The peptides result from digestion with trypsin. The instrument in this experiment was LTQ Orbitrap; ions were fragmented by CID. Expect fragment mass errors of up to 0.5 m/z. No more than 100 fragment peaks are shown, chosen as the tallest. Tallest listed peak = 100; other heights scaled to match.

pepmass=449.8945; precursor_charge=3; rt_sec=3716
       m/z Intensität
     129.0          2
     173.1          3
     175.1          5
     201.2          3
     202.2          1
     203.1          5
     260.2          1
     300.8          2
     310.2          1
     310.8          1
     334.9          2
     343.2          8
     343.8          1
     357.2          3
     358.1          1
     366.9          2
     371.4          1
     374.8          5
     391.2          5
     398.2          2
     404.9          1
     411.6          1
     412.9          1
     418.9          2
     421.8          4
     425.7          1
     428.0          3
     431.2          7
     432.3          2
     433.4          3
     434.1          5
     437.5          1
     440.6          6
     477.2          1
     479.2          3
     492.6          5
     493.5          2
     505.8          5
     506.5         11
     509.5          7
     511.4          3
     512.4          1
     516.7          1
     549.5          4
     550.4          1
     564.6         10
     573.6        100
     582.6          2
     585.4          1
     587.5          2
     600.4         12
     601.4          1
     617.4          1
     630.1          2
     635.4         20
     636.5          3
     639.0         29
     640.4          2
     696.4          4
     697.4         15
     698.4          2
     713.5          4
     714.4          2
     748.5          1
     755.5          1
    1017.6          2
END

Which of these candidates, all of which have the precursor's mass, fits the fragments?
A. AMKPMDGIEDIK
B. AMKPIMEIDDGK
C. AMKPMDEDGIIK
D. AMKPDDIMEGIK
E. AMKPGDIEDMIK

Candidate E.

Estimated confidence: high
Peak identities: 175.1 is a2; 203.1 is b2; 300.8 is b6++; 357.2 is b7++; 374.8 is y6++; 391.2 is y3; 421.8 is b8++; 479.2 is b9++; 506.5 is y4; 509.5 is y9++; 564.6 is y10-H2O++; 573.6 is y10++; 600.4 is b6; 601.4 is b6 M+1; 635.4 is y5; 636.5 is y5 M+1; 639.0 is y11++; 696.4 is b7-NH3; 713.5 is b7; 714.4 is b7 M+1; 1017.6 is y9